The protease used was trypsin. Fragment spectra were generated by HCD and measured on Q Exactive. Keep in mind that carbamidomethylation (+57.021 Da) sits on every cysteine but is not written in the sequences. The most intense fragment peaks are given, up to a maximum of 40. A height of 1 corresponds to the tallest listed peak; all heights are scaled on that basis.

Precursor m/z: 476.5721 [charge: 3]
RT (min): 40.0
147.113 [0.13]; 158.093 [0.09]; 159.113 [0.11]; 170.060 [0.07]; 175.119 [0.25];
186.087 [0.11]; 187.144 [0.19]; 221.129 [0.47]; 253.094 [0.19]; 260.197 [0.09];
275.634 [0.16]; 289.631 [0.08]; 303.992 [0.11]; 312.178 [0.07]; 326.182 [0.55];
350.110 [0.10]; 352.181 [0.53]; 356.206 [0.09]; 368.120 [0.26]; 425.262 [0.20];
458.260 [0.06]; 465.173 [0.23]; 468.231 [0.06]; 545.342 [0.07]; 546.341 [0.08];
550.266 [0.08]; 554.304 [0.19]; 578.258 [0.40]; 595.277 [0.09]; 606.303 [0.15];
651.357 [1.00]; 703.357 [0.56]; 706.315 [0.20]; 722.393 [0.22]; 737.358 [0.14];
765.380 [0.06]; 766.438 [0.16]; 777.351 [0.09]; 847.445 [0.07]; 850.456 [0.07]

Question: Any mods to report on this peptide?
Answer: Modifications to report: none.

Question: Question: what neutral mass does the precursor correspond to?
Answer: 1426.694 Da = 3 × (m/z − 1.00728).

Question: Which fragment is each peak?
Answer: 175.119 is y(1) +R | 312.178 is y(2) +H | 425.262 is y(3) +L | 554.304 is y(4) +E | 651.357 is y(5) +P | 326.182 is y(5) 2+ | 722.393 is y(6) +A | 850.456 is y(7) +Q | 253.094 is b(2) +DH | 368.120 is b(3) +D | 465.173 is b(4) +P | 578.258 is b(5) +L | 289.631 is b(5) 2+ | 706.315 is b(6) +Q | 777.351 is b(7) +A | 158.093 is y(1)-NH3 | 350.110 is b(3)-H2O | 550.266 is a(5)

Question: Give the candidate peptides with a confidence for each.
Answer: DHDPLQAPELHR
ID confidence: high, 99%

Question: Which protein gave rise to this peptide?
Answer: Heme oxygenase 1 (HMOX1, Q5E9F2), residues 228 to 239.

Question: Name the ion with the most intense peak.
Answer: The ion y(5) accounts for m/z 651.357: the last 5 residues (PELHR), charge 1+.

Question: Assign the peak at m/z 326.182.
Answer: m/z 326.182 is identified as y(5) 2+, representing the last 5 residues (PELHR), charge 2+.

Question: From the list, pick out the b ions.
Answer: b2, b3, b4, b5, b6 and b7.